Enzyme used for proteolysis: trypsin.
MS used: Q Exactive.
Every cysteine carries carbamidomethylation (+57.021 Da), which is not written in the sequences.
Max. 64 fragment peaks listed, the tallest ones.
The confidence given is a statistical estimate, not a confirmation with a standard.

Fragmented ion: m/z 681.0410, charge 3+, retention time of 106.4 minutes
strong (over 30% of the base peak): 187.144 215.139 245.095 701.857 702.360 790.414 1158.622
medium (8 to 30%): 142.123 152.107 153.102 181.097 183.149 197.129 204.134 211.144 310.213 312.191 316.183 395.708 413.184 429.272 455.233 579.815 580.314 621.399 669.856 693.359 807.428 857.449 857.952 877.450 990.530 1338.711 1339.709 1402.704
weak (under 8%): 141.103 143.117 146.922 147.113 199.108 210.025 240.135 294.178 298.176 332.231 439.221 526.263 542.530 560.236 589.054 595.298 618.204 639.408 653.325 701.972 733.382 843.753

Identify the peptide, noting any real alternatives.
LTITPIPM[+15.9949]PALSPTMEKGK
Chance of being right: 0.99
Other contenders: none

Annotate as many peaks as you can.
147.113  y1
181.097  int. TP-18
183.149  int. PI-28
187.144  a2
197.129  b2-18
199.108  int. TP
204.134  y2
211.144  int. PI
215.139  b2
245.095  int. PM[+15.9949]
298.176  int. LSP
310.213  b3-18
312.191  int. ITP
332.231  y3
395.708  y7(2+)
413.184  int. PM[+15.9949]PA
429.272  b4
439.221  y8(2+)
455.233  int. PIPM[+15.9949]
579.815  y11(2+)
621.399  b6-18
639.408  b6
653.325  y12(2+)
669.856  y13-64(2+)
693.359  y6
701.857  y13(2+)
702.360  y13(2+) isotope
790.414  y7
857.449  y16(2+)
857.952  y16(2+) isotope
877.450  y8
990.530  y9
1158.622  y11
1338.711  y13-64
1339.709  y13-64 isotope
1402.704  y13

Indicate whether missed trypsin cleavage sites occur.
After K17; 1 in total.